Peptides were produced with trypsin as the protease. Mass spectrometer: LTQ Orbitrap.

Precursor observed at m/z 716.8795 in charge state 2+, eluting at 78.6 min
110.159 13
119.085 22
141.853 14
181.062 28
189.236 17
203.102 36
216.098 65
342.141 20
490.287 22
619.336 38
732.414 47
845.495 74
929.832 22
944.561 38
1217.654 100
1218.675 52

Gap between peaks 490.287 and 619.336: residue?
Between the peaks lies a gap of 129.049, matching glutamate (E), for which the residue mass is 129.043.

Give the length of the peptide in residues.
The peptide is 13 residues long.

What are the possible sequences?
SQGSEVLLEETIK
Assignment confidence: 0.99
Other possibilities: nothing close

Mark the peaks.
216.10  b2+
342.14  b4-H2O+
490.29  y4+
619.34  y5+
732.41  y6+
845.50  y7+
944.56  y8+
1217.65  y11+

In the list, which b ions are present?
b2.

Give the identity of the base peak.
m/z 1217.654 is labelled y11+, which refers to the last 11 residues (GSEVLLEETIK), charge 1+.

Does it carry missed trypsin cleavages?
Zero missed sites.